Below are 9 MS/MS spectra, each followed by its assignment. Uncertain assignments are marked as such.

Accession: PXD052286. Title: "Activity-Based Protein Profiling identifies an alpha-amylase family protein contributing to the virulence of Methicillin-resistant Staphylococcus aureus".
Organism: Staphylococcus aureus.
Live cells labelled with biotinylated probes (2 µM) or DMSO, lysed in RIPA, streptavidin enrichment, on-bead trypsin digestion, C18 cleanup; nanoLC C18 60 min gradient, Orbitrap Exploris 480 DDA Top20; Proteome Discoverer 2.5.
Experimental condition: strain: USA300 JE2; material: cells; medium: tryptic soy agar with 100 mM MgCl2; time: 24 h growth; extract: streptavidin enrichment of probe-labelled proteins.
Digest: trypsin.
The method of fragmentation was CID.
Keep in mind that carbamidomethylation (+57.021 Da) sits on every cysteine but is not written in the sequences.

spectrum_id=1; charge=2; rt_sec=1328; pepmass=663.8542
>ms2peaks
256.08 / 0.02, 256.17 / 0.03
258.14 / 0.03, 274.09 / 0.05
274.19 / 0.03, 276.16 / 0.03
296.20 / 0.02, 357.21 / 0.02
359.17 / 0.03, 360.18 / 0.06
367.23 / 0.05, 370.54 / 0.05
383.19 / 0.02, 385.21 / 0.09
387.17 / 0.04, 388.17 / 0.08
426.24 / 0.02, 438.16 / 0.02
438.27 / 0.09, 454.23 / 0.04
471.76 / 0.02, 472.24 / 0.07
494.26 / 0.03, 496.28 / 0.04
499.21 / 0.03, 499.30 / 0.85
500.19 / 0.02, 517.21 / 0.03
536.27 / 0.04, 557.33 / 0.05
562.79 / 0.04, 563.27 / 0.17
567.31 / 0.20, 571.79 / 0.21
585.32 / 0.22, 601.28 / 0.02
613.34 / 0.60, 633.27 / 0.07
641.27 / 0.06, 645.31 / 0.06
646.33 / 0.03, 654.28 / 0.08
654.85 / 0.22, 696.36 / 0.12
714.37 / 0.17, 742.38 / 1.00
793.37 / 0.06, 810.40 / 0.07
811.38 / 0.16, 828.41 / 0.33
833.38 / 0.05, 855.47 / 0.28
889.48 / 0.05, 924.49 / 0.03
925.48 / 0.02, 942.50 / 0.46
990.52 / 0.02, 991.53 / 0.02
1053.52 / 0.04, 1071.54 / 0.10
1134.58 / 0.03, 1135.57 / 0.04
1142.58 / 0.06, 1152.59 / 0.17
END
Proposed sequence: LAAESIENPQVR
ID confidence: 0.99
Peak labels: y6 at 742.38, y4 at 499.30, y5 at 613.34, y8 at 942.50, b8 at 828.41, y7 at 855.47, p-18^2+ at 654.85, b6 at 585.32, y10^2+ at 571.79, b6-18 at 567.31, b7 at 714.37, b11 at 1152.59, b8-17 at 811.38, b7-18 at 696.36, y9 at 1071.54, b4 at 385.21, b8-18 at 810.40, b5 at 472.24, y10 at 1142.58, a6 at 557.33, y10-18^2+ at 562.79, b5-18 at 454.23, y9^2+ at 536.27, b10 at 1053.52, b11-17 at 1135.57, b11-18 at 1134.58, y2 at 274.19, y8-18 at 924.49, b3 at 256.17, a4 at 357.21, y8^2+ at 471.76

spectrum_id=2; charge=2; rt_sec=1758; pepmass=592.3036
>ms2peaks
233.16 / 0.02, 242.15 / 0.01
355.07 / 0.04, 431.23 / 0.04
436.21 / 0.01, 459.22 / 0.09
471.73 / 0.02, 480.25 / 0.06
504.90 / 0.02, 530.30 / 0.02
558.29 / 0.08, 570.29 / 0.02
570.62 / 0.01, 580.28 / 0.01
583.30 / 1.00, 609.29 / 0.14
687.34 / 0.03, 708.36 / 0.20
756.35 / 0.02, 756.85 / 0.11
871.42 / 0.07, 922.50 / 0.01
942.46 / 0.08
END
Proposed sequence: QLAYVEGFEK
ID confidence: 0.99
Peak labels: p-18^2+ at 583.30, y6 at 708.36, y5 at 609.29, b4-17 at 459.22, b5-17 at 558.29, y8 at 942.46, y7 at 871.42, y4 at 480.25, b6-17 at 687.34, y8^2+ at 471.73, y7^2+ at 436.21, b2 at 242.15

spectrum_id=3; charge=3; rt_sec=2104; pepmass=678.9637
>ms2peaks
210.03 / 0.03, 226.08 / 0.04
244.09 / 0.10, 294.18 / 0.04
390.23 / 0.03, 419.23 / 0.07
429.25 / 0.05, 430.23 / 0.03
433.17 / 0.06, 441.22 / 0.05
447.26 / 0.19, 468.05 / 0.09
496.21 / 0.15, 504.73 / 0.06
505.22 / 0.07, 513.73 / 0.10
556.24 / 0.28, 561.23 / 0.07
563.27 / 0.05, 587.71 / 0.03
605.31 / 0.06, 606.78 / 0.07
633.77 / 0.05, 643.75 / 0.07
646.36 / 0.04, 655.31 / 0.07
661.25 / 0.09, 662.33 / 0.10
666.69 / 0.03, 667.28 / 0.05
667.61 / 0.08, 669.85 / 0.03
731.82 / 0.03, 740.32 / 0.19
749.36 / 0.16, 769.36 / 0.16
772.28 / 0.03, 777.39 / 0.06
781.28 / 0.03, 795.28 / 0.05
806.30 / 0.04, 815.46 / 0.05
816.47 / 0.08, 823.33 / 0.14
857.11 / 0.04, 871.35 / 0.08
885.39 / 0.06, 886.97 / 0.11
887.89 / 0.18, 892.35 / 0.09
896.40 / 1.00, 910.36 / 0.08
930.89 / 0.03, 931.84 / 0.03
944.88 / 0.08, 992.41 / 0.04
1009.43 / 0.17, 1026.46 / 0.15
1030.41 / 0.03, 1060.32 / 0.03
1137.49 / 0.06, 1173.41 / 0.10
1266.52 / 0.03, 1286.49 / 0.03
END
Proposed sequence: NEPGYDFSVQENVDM[+15.9949]FK
ID confidence: 0.99
Peak labels: y15^2+ at 896.40, y4 at 556.24, y15-17^2+ at 887.89, b9 at 1009.43, y6 at 769.36, y8 at 1026.46, b7 at 823.33, b2 at 244.09, y8^2+ at 513.73, b8-18 at 892.35, b8 at 910.36, b5 at 561.23, y10^2+ at 606.78, y5 at 655.31, y8-17^2+ at 505.22, int(PGYD) at 433.17, y8-18^2+ at 504.73, b10 at 1137.49, y3 at 441.22, y9^2+ at 563.27, b2-18 at 226.08, y2 at 294.18, b7-17 at 806.30, b11 at 1266.52

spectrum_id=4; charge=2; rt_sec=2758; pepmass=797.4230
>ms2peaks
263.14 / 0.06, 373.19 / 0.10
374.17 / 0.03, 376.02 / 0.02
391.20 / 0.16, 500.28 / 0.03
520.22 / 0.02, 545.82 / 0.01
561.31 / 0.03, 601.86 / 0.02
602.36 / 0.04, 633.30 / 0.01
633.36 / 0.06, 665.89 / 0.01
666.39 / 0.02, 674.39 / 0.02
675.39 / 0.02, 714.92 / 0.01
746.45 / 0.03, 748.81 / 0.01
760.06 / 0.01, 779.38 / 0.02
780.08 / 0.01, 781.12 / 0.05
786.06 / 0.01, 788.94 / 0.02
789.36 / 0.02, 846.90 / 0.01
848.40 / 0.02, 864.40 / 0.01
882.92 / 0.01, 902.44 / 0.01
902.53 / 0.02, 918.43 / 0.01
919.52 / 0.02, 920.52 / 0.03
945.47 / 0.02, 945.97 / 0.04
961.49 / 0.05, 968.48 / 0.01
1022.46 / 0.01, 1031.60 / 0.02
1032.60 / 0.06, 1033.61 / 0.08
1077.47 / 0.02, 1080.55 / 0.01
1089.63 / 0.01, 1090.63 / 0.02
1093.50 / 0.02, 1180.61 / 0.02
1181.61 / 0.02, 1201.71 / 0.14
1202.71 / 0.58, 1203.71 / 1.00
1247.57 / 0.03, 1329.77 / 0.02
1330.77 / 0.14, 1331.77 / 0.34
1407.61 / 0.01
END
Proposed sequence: SNLVMM[+15.9949]GVLPLEFK
ID confidence: 0.50
Competing matches: SNLVM[+15.9949]MGVLPLEFK, probability 0.40
Positional isomers that this scan does not fully resolve.
Peak labels for the first candidate: y5 at 633.36, b9 at 961.49, y6 at 746.45, b8 at 848.40, y8 at 902.53, y10 13C at 1181.61, y10 at 1180.61

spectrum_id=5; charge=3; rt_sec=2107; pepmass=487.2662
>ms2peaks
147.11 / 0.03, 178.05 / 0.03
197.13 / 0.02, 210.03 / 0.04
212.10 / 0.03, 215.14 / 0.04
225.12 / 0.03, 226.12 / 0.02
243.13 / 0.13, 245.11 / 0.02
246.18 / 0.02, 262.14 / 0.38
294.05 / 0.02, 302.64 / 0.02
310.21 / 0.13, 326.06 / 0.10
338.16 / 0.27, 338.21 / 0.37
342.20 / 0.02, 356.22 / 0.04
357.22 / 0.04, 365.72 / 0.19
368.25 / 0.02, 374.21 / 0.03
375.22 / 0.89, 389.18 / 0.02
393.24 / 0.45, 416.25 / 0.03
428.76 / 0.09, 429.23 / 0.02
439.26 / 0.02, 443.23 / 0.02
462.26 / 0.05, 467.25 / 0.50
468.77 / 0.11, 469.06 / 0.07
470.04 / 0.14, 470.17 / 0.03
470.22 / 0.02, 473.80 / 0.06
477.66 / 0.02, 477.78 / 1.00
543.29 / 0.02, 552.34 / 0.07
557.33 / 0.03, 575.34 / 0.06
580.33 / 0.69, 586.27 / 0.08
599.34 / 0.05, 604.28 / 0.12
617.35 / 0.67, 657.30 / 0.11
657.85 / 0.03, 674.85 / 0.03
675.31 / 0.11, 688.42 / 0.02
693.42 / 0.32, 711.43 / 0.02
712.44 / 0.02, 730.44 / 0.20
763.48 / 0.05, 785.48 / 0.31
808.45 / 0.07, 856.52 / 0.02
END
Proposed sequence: SGAMASVAPIISEVK
ID confidence: 0.99
Peak labels: y3 at 375.22, y7^2+ at 393.24, y7 at 785.48, b7 at 604.28, b8 at 675.31, b8-18 at 657.30, y8^2+ at 428.76, b7-18 at 586.27, y5 at 575.34, y4 at 462.26, y3-18 at 357.22, y1 at 147.11, y11^2+ at 557.33, y6 at 688.42, int(ISEV) at 429.23, y8 at 856.52, y2 at 246.18

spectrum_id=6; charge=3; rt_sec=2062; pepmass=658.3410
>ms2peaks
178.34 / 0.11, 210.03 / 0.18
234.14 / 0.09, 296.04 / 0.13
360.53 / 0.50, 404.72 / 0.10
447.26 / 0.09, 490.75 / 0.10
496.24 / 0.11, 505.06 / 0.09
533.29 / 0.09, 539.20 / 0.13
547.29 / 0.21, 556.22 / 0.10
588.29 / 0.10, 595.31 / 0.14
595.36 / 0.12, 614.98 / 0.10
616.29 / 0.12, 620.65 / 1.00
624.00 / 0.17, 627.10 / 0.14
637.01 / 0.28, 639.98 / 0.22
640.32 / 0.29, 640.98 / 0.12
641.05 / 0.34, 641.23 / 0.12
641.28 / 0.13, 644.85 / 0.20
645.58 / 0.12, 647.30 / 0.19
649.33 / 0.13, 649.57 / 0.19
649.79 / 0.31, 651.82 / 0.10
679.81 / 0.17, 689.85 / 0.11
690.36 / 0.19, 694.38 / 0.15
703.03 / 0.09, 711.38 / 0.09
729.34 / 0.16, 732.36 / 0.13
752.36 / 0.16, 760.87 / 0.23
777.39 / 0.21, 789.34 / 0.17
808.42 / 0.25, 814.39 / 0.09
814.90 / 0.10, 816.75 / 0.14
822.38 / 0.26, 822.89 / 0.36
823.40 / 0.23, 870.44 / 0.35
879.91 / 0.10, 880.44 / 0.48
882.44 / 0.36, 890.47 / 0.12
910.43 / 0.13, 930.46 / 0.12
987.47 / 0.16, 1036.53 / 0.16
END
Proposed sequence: LPM[+15.9949]SLIHEGVGEVVFDSK
ID confidence: 0.99
Peak labels: y17^3+ at 620.65, y8 at 880.44, b16^2+ at 870.44, b12^2+ at 640.32, p-64^3+ at 637.01, b10^2+ at 547.29, y10 at 1036.53, y6 at 694.38, y5 at 595.31, y17^2+ at 930.46, y4 at 496.24, b13^2+ at 689.85, b7^2+ at 404.72, y12^2+ at 651.82, y16^3+ at 588.29, y2 at 234.14

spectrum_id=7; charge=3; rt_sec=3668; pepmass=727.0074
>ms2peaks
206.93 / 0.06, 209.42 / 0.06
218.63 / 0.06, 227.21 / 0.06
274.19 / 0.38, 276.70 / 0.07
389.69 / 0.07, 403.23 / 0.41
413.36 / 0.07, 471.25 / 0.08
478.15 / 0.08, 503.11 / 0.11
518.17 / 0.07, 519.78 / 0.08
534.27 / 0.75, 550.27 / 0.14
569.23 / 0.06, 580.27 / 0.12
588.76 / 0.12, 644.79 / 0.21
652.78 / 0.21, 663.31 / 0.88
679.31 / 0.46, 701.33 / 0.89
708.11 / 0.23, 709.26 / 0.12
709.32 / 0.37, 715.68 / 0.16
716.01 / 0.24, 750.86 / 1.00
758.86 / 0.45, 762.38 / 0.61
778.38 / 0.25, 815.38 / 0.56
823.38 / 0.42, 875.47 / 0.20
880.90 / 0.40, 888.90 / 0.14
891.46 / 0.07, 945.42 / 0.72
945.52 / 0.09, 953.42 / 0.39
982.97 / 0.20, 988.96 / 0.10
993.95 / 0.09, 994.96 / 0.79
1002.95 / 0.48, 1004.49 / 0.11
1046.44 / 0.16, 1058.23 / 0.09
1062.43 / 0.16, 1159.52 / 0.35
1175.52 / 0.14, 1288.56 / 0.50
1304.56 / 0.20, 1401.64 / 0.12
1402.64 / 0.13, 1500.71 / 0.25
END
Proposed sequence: VDM[+15.9949]VDDEELLELVEMEVR
ID confidence: 0.55
Competing matches: VDMVDDEELLELVEM[+15.9949]EVR, probability 0.40
Positional isomers that this scan does not fully resolve.
Peak labels for the first candidate: y5 at 663.31, y4 at 534.27, y6 at 762.38, y3 at 403.23, y2 at 274.19, y16^2+ at 982.97, b11 at 1304.56, y7 at 875.47, b9 at 1062.43, b10 at 1175.52, int(ELVE) at 471.25

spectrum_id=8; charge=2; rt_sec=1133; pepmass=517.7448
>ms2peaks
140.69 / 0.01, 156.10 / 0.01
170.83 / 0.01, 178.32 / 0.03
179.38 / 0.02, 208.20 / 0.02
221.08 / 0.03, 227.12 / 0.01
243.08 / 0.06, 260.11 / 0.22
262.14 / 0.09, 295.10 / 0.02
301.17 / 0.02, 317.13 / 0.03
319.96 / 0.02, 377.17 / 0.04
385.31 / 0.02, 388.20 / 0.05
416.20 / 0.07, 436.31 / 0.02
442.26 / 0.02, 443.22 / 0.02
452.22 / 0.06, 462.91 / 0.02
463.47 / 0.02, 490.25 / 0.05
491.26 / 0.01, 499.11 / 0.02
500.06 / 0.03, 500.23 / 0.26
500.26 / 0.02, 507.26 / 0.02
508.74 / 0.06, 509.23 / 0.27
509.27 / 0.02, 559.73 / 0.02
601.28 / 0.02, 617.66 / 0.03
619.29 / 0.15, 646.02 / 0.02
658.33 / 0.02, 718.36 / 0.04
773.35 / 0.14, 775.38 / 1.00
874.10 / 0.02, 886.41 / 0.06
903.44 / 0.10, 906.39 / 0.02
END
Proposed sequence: MQGVEIDDK
ID confidence: 0.99
Peak labels: y7 at 775.38, p-17^2+ at 509.23, b2 at 260.11, y5 at 619.29, b7 at 773.35, y8 at 903.44, y2 at 262.14, b4 at 416.20, p-18^2+ at 508.74, y8-17 at 886.41, b2-17 at 243.08, y8^2+ at 452.22, y4 at 490.25, a4 at 388.20, y3 at 377.17, y6 at 718.36, b3 at 317.13, y5-18 at 601.28, b6 at 658.33, y8-18^2+ at 443.22

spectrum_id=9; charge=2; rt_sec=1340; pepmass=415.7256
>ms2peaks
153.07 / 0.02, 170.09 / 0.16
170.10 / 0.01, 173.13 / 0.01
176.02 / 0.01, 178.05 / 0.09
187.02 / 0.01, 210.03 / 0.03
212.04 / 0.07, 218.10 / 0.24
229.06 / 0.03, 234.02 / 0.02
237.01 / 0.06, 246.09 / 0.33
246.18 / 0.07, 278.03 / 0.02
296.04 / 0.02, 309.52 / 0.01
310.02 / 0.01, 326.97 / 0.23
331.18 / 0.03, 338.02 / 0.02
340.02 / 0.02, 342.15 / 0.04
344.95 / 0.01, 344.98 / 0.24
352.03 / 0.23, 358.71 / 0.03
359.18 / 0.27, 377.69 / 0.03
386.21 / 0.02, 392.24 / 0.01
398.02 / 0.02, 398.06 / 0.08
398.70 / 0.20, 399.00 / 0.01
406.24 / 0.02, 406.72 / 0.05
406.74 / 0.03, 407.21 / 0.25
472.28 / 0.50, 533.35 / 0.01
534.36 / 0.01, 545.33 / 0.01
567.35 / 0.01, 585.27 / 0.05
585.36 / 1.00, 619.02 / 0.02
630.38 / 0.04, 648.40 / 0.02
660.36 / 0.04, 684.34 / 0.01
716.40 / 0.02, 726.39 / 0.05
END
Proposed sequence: NMLPEVK
ID confidence: 0.99
Peak labels: y5 at 585.36, y4 at 472.28, b2 at 246.09, b3 at 359.18, p-17^2+ at 407.21, a2 at 218.10, y2 at 246.18, p-18^2+ at 406.72, b5 at 585.27, b3-17 at 342.15, b2-17 at 229.06, a3 at 331.18, y6^2+ at 358.71, y6 at 716.40, b6 at 684.34, y5-18 at 567.35